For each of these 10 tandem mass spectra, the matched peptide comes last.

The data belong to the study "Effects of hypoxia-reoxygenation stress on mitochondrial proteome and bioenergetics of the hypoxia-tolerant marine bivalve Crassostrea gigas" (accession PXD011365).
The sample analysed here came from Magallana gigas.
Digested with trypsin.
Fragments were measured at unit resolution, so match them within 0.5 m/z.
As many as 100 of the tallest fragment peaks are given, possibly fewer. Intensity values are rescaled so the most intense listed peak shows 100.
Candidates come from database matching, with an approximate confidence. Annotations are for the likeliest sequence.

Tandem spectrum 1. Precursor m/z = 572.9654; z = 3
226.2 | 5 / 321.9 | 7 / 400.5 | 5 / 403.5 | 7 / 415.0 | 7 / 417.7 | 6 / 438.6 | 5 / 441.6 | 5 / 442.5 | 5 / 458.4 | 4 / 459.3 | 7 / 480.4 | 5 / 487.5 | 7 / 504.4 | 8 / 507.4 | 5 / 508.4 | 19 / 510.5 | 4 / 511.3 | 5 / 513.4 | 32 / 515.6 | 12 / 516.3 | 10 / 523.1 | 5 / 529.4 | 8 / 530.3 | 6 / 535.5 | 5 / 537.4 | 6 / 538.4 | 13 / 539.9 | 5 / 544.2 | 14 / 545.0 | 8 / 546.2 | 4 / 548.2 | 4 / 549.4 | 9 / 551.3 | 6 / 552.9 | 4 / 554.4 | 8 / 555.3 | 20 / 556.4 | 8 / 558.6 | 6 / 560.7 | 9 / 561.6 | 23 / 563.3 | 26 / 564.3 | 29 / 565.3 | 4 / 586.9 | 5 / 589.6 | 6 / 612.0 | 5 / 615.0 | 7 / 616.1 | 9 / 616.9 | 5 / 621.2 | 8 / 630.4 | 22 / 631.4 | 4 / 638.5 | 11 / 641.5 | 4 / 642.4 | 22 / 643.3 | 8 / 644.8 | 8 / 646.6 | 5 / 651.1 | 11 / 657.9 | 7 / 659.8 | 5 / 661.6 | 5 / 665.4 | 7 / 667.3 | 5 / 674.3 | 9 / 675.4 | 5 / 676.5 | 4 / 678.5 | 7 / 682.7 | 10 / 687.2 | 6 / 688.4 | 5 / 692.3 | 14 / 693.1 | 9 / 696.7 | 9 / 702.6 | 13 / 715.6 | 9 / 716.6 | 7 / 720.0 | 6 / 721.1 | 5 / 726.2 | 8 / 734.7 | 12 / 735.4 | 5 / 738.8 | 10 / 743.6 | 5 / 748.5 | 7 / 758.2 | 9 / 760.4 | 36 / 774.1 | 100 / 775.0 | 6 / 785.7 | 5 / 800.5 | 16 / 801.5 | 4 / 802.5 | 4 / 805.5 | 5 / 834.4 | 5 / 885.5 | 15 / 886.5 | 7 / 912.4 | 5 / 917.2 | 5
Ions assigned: {"630.4": "y5", "800.5": "y7 +GI", "513.4": "y9²⁺ +PQ", "564.3": "b5", "692.3": "b6 +Q", "544.2": "b10²⁺", "715.6": "b13²⁺ +DNL", "674.3": "b6-H2O", "565.3": "b5 13C", "631.4": "y5 13C", "675.4": "b6-H2O 13C", "801.5": "y7 13C"}
Potential peptides:
* FTISDQPQGIDNLLR [0.90]
PTMs: none | Error: -5.7 ppm | Share of listed intensity explained: 17% | Neutral mass: 1715.874 Da

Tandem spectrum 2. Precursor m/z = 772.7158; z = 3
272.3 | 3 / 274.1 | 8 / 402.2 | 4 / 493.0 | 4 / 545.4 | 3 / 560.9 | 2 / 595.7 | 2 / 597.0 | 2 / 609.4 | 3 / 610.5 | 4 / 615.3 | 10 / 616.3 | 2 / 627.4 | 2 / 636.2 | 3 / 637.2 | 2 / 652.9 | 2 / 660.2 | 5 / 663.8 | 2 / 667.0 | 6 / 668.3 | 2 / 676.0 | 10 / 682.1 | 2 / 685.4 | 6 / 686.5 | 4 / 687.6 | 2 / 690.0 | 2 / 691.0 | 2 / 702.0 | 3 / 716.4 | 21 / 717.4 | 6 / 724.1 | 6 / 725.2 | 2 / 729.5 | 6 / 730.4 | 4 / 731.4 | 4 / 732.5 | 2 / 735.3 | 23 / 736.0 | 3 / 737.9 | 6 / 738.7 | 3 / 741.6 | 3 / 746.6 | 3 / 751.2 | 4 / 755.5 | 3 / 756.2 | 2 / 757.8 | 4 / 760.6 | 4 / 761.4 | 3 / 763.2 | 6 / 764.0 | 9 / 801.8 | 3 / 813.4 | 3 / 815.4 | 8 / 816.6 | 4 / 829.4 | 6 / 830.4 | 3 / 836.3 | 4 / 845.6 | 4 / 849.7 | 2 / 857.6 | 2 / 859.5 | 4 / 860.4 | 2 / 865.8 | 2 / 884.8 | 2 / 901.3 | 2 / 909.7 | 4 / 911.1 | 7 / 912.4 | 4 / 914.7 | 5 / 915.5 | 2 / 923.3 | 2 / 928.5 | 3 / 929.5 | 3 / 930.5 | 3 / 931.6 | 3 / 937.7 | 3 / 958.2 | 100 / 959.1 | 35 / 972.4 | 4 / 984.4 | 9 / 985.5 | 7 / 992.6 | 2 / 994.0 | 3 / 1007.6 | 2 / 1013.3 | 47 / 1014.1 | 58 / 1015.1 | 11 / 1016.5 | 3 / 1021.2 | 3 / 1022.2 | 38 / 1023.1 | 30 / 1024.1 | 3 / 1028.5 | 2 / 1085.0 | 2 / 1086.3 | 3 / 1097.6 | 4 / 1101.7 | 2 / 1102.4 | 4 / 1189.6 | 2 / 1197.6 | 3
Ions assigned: {"609.4": "y5", "984.4": "y8 +PDY", "1097.6": "y9 +L", "958.2": "y17²⁺", "1022.2": "y18²⁺ +Q", "735.3": "y19³⁺ +C(+57.02)", "274.1": "b2 +IC(+57.02)", "402.2": "b3 +Q", "1007.6": "b9", "764.0": "b14-H2O²⁺", "985.5": "y8 13C"}
Potential peptides:
* IC(+57.02)QPSQGVHIVLPDYYSPDK [0.99]
PTMs: carbamidomethylation on C2 | Error: -0.0 ppm | Share of listed intensity explained: 29% | Neutral mass: 2315.126 Da

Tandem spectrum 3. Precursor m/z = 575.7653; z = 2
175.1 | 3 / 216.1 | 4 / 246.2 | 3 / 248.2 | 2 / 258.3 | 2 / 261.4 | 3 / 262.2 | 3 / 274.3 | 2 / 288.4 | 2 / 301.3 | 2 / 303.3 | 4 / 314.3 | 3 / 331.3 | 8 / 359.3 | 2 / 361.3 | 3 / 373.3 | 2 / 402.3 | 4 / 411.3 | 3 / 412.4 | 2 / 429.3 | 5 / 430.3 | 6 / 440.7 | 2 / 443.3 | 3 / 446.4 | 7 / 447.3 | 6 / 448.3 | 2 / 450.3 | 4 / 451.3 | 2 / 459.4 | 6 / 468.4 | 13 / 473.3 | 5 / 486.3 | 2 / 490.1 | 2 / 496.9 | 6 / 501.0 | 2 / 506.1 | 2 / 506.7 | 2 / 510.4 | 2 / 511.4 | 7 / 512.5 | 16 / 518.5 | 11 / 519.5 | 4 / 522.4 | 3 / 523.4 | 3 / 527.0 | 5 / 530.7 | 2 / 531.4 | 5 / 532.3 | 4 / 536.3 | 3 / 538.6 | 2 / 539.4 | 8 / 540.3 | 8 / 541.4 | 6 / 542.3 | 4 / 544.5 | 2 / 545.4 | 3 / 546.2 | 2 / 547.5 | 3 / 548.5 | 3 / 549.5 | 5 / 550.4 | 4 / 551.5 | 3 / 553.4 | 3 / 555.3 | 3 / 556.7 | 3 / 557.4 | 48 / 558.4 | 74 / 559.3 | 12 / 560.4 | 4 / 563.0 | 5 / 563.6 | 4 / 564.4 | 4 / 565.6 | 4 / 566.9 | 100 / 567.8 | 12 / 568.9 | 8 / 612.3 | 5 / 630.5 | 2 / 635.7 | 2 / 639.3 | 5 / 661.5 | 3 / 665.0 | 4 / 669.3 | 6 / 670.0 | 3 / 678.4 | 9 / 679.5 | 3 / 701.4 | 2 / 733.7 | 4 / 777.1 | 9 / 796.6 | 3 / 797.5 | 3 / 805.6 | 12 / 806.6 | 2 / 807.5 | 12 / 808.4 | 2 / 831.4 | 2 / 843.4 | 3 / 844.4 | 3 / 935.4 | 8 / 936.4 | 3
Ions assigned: {"175.1": "y1 +R", "303.3": "y2 +Q", "450.3": "y3 +F", "564.4": "y4 +N", "678.4": "y5 +N", "807.5": "y6 +E", "468.4": "y7²⁺ +Q", "518.5": "y8²⁺ +T", "216.1": "b2 +NT", "473.3": "b4 +QE", "701.4": "b6 +NN", "831.4": "b7-NH3", "566.9": "parent-H2O²⁺", "679.5": "y5 13C", "808.4": "y6 13C"}
Potential peptides:
* NTQENNFQR [0.99]
PTMs: none | Error: -0.2 ppm | Share of listed intensity explained: 28% | Neutral mass: 1149.516 Da

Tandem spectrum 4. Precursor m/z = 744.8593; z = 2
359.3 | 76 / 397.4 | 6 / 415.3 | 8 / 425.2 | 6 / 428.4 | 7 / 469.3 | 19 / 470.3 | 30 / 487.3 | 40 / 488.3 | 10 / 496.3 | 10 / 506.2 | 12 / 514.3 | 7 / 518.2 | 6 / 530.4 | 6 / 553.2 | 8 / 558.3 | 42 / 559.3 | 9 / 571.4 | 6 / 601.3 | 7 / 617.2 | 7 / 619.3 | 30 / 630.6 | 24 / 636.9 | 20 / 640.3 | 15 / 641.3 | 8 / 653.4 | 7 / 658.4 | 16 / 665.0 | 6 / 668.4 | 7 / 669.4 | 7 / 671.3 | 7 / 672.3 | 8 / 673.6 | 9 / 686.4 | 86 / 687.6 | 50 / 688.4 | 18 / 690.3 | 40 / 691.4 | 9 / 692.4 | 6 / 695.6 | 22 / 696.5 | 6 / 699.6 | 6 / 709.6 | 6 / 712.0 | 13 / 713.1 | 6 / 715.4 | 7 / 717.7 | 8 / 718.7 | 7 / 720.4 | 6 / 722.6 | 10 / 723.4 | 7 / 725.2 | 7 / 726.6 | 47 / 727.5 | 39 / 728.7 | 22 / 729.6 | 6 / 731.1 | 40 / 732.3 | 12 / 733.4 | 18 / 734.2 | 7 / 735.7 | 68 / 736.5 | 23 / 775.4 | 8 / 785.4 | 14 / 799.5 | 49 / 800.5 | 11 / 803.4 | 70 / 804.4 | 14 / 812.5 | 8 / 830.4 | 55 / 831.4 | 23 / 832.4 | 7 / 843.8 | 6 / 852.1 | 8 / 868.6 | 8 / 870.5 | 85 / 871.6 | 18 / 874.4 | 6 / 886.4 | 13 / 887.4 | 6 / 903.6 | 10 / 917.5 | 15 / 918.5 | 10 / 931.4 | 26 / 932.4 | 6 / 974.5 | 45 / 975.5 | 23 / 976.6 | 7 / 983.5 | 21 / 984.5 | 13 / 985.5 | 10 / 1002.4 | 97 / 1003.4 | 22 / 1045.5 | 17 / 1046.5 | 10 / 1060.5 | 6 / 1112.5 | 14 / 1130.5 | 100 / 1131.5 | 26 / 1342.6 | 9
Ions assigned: {"359.3": "y3 +PDK", "487.3": "y4 +Q", "558.3": "y5 +A", "686.4": "y6 +Q", "799.5": "y7 +I", "870.5": "y8 +A", "983.5": "y9 +I", "636.9": "y11²⁺ +C(+57.02)E", "506.2": "b4", "619.3": "b5 +I", "690.3": "b6 +A", "803.4": "b7 +I", "931.4": "b8 +Q", "1002.4": "b9 +A", "1130.5": "b10 +Q", "1342.6": "b12 +PD", "469.3": "y4-H2O", "668.4": "y6-H2O", "669.4": "y6-NH3", "601.3": "b5-H2O", "672.3": "b6-H2O", "785.4": "b7-H2O", "775.4": "a7", "1112.5": "y10 or b10-H2O", "735.7": "parent-H2O²⁺", "559.3": "y5 13C", "687.6": "y6 13C", "691.4": "b6 13C", "800.5": "y7 13C", "804.4": "b7 13C", "871.6": "y8 13C", "932.4": "b8 13C", "1003.4": "b9 13C", "1131.5": "b10 13C"}
Potential peptides:
* DTC(+57.02)EIAIQAQPDK [0.90]
PTMs: carbamidomethylation on C3 | Error: +7.7 ppm | Share of listed intensity explained: 56% | Neutral mass: 1487.704 Da

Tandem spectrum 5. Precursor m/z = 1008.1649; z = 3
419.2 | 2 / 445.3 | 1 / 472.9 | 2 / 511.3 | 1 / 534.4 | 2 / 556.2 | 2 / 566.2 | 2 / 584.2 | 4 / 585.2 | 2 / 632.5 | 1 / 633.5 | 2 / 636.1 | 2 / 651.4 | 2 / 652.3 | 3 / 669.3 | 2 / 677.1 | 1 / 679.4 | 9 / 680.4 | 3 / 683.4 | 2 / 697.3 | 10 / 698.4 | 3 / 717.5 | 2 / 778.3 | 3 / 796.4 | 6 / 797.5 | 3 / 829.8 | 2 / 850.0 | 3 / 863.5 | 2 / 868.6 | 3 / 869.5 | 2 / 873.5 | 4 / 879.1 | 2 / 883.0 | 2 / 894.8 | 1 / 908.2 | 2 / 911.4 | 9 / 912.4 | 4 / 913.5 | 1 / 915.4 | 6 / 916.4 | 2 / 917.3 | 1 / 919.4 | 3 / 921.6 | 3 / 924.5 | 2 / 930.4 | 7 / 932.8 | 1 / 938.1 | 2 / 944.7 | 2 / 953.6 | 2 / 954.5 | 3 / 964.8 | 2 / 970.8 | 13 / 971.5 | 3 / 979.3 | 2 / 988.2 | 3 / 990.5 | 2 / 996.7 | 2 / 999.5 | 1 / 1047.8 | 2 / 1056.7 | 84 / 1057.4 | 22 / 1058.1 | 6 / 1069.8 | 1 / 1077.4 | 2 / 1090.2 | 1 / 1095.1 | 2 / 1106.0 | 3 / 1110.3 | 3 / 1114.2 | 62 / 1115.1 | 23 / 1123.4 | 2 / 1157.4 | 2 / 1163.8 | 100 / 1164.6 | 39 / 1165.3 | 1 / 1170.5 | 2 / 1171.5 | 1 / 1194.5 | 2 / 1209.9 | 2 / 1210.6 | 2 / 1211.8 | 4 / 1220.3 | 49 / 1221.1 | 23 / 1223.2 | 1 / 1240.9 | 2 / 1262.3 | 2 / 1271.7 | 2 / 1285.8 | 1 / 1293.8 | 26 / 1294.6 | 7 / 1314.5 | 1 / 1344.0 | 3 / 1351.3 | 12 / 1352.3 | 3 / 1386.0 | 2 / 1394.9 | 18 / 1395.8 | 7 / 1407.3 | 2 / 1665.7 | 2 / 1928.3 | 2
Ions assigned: {"717.5": "y6", "944.7": "y8 +VQ", "915.4": "y17²⁺", "1056.7": "y19²⁺ +PW", "1114.2": "y20²⁺ +D", "1163.8": "y21²⁺ +V", "1220.3": "y22²⁺ +I", "1293.8": "y23²⁺ +F", "1351.3": "y24²⁺ +D", "1394.9": "y25²⁺ +S", "930.4": "y25³⁺", "584.2": "b5", "697.3": "b6 +I", "796.4": "b7 +V", "911.4": "b8 +D", "419.2": "b4-H2O", "566.2": "b5-H2O", "778.3": "b7-H2O", "679.4": "y12²⁺ or b6-H2O", "698.4": "b6 13C", "797.5": "b7 13C", "912.4": "b8 13C"}
Potential peptides:
* YASDFIVDPWGLETASPNDVQLQSNKK [0.99]
PTMs: none | Error: +0.3 ppm | Share of listed intensity explained: 60% | Protein match: Transporter (CGI_10011255, K1RLB2) | Residues: 630-656 | Neutral mass: 3021.473 Da

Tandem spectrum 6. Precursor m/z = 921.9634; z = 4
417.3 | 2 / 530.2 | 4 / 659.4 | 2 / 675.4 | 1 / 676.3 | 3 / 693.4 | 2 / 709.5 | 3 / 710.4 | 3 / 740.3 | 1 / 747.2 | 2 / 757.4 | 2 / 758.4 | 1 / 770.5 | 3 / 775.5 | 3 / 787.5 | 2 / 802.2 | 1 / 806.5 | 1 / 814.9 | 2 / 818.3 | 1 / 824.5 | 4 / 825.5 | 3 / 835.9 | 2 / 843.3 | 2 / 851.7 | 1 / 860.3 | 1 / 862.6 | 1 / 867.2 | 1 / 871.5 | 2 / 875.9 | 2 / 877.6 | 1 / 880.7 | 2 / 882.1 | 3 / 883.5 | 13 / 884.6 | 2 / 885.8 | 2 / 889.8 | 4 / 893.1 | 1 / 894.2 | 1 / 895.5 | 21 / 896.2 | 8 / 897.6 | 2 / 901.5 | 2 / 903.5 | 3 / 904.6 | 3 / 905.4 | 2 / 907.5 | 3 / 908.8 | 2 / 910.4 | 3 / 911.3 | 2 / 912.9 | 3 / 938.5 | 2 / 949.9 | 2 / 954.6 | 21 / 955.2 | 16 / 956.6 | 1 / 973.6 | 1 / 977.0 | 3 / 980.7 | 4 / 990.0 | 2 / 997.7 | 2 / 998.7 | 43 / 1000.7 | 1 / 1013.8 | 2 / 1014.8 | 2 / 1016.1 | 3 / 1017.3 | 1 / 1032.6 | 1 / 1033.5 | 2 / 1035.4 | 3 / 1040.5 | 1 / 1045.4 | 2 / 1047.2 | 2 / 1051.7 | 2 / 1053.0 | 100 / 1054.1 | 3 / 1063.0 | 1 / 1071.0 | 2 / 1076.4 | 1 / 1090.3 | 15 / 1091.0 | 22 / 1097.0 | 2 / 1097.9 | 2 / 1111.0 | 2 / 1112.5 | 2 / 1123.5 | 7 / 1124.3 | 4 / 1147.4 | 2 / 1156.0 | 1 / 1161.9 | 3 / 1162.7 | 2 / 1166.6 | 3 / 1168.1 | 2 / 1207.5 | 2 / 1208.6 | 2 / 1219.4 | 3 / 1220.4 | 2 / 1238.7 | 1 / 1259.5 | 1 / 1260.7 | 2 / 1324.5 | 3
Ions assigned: {"770.5": "y7", "1219.4": "y21²⁺", "883.5": "y23³⁺ +PI", "954.6": "y25³⁺ +VD", "1053.0": "y27³⁺ +YM", "1090.3": "y28³⁺ +I", "530.2": "b5", "693.4": "b6 +Y", "824.5": "b7 +M", "895.5": "a8", "825.5": "b7 13C"}
Potential peptides:
* GMEVIYMVDPIDEYAVQQLKEYDGKPLVNVTK [0.90]
PTMs: none | Error: -6.0 ppm | Share of listed intensity explained: 41% | Neutral mass: 3683.824 Da

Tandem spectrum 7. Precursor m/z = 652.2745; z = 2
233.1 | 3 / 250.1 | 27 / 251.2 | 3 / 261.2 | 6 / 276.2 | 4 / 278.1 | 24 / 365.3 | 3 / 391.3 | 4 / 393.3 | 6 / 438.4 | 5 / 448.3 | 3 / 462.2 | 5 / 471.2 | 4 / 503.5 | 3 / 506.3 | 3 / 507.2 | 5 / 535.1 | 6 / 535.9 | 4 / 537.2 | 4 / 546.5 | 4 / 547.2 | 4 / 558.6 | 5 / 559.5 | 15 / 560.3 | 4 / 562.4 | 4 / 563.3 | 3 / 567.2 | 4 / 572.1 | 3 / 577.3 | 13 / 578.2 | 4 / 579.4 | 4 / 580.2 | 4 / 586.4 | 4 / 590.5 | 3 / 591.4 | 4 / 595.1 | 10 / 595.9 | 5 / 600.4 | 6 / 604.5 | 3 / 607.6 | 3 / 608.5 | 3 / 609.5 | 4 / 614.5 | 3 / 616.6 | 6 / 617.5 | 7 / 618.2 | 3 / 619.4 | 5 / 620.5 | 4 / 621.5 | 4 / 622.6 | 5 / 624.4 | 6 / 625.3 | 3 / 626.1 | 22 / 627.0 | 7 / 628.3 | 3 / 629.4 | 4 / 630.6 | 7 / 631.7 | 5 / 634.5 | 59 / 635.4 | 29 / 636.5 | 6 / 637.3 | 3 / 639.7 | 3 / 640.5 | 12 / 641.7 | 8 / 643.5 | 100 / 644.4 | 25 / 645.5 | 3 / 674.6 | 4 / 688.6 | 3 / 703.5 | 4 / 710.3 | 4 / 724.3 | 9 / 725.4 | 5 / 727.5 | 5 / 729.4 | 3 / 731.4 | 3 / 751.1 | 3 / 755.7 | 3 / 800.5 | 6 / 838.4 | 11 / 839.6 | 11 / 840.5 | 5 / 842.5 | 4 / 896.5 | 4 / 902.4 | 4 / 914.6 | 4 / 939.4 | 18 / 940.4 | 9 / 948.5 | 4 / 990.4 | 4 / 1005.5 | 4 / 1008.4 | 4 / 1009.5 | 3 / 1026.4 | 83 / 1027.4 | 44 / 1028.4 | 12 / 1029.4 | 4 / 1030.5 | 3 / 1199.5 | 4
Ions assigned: {"276.2": "y2 +EK", "391.3": "y3 +D", "462.2": "y4 +A", "577.3": "y5 +D", "724.3": "y6 +F", "838.4": "y7 +N", "939.4": "y8 +T", "1026.4": "y9 +S", "595.1": "y10²⁺ +Y", "278.1": "b2 +NY", "1008.4": "y9-H2O", "261.2": "b2-NH3", "448.3": "b4-H2O", "710.3": "b6-NH3", "250.1": "a2", "643.5": "parent-H2O²⁺", "578.2": "y5 13C", "725.4": "y6 13C", "940.4": "y8 13C", "1027.4": "y9 13C"}
Potential peptides:
* NYSTNFDADEK [0.99]
PTMs: none | Error: -1.5 ppm | Share of listed intensity explained: 44% | Neutral mass: 1302.534 Da

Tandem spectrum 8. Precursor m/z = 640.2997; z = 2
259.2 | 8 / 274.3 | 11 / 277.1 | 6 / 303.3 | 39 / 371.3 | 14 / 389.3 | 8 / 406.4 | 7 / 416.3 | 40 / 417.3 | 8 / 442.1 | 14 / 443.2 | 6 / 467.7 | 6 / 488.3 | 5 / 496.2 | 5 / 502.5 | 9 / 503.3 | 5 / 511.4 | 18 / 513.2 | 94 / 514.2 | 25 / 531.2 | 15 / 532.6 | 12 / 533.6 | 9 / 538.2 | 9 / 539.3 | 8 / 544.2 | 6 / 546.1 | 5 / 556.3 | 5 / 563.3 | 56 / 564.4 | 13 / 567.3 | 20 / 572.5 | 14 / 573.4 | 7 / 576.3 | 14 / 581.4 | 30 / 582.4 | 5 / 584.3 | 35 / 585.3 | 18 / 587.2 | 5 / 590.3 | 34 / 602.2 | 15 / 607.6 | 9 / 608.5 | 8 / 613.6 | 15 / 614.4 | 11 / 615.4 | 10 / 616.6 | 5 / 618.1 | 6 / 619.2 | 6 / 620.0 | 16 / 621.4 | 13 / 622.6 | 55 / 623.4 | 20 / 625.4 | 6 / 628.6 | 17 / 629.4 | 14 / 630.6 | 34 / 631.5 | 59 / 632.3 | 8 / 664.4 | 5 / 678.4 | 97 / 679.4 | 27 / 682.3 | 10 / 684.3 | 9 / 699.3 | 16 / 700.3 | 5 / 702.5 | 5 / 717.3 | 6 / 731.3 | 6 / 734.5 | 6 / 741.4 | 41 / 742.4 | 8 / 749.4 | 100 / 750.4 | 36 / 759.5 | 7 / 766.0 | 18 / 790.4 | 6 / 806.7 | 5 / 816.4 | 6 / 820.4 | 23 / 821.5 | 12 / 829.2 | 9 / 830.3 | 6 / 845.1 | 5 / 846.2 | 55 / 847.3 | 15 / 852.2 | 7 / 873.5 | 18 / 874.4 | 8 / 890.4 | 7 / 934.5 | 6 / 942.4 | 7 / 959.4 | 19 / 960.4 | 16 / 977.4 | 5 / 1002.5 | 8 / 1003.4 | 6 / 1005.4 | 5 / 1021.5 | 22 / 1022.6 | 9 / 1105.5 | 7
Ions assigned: {"303.3": "y2 +QR", "416.3": "y3 +I", "563.3": "y4 +F", "678.4": "y5 +D", "749.4": "y6 +A", "820.4": "y7 +A", "934.5": "y8 +N", "467.7": "y8²⁺", "1021.5": "y9 +S", "511.4": "y9²⁺", "259.2": "b2 +EE", "531.2": "b5 +SNA", "602.2": "b6 +A", "717.3": "b7 +D", "977.4": "b9 +FI", "1105.5": "b10 +Q", "731.3": "y6-H2O", "442.1": "b4-H2O", "513.2": "b5-H2O", "584.3": "b6-H2O", "699.3": "b7-H2O", "959.4": "b9-H2O", "631.5": "parent-H2O²⁺", "417.3": "y3 13C", "564.4": "y4 13C", "585.3": "b6-H2O 13C", "679.4": "y5 13C", "750.4": "y6 13C", "821.5": "y7 13C", "1022.6": "y9 13C"}
Potential peptides:
* EESNAADFIQR [0.99]
PTMs: none | Error: +0.6 ppm | Share of listed intensity explained: 50% | Neutral mass: 1278.585 Da

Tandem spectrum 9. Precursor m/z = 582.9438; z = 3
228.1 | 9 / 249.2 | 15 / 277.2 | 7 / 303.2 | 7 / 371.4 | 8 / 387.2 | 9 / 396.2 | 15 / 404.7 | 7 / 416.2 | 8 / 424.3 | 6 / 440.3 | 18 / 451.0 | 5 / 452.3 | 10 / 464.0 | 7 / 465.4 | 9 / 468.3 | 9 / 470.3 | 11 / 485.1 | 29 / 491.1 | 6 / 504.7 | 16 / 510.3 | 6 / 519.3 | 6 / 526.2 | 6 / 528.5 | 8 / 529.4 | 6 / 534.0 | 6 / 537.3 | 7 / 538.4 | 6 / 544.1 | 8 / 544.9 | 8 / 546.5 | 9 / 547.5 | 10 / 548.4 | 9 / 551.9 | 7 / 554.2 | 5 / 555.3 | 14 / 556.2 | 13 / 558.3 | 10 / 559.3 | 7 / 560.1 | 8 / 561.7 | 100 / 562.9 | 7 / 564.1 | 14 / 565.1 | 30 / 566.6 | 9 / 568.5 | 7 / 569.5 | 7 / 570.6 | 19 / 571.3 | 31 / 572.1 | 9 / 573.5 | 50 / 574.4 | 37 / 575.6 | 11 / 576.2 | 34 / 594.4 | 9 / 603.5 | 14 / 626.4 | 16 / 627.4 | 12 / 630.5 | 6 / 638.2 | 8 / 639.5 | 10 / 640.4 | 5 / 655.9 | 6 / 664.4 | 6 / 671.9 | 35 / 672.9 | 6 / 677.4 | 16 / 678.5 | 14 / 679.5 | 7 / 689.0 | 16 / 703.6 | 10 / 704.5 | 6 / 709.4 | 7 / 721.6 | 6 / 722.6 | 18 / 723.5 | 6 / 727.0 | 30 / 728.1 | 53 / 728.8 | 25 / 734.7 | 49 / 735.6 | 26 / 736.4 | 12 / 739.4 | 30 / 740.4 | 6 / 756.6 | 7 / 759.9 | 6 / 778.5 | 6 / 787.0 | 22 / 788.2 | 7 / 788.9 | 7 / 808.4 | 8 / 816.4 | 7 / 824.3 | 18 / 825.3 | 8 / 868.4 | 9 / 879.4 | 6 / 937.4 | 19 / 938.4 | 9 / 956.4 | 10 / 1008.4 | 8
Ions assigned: {"303.2": "y2 +QR", "416.2": "y3 +I", "576.2": "y4 +C(+57.02)", "739.4": "y5 +Y", "868.4": "y6 +E", "470.3": "y7²⁺ +A", "689.0": "y11²⁺", "468.3": "b4", "565.1": "b5 +P", "808.4": "b7 +DQ", "879.4": "b8 +A", "440.3": "b8²⁺", "1008.4": "b9 +E", "504.7": "b9²⁺", "787.0": "b13²⁺", "740.4": "y5 13C"}
Potential peptides:
* QELPPDQAEYC(+57.02)IQR [0.90]
PTMs: carbamidomethylation on C11 | Error: +3.0 ppm | Share of listed intensity explained: 17% | Protein match: Alpha-actinin, sarcomeric (CGI_10003110, K1RH58) | Residues: 838-851 | Neutral mass: 1745.810 Da

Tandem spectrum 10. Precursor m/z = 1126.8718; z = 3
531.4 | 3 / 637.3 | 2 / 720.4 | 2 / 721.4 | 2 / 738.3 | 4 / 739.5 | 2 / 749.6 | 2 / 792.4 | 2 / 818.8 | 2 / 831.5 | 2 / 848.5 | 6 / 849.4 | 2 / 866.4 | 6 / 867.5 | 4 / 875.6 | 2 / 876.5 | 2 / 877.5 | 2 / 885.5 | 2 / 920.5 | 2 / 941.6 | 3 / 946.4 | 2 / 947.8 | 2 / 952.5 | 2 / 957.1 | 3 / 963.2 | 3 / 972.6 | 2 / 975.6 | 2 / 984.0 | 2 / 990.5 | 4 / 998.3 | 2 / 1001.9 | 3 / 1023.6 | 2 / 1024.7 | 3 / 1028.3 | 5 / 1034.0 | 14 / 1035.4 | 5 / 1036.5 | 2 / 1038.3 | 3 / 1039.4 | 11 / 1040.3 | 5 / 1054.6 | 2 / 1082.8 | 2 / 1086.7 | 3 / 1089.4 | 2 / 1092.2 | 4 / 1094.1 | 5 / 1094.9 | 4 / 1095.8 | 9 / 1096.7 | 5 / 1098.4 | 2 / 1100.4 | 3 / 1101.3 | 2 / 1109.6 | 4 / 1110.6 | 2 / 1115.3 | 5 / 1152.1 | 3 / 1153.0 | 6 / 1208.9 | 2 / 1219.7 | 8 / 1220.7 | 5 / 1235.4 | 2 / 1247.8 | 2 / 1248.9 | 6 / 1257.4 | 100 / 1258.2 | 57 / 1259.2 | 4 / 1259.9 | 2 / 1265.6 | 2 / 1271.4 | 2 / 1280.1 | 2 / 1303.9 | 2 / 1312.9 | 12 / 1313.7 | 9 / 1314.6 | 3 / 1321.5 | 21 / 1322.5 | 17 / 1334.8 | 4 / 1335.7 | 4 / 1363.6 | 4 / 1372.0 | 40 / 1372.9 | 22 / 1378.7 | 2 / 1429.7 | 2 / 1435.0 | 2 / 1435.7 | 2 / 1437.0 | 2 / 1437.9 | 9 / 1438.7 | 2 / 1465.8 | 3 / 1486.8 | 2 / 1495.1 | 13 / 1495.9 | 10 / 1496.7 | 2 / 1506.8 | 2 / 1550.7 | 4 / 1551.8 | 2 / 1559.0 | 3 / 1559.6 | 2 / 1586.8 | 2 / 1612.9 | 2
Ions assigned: {"531.4": "y4", "957.1": "y16²⁺", "1095.8": "y18²⁺ +NY", "1152.1": "y19²⁺ +I", "1257.4": "y21²⁺ +PI", "1321.5": "y22²⁺ +Q", "1372.0": "y23²⁺ +T", "1495.1": "y25²⁺ +DM", "1559.0": "y26²⁺ +Q", "637.3": "b5", "738.3": "b6 +T", "866.4": "b7 +Q", "739.5": "b6 13C", "867.5": "b7 13C"}
Potential peptides:
* VYQDMTQPIINYYISSSHNTYLTDDQLR [0.99]
PTMs: none | Error: +1.8 ppm | Share of listed intensity explained: 36% | Neutral mass: 3377.594 Da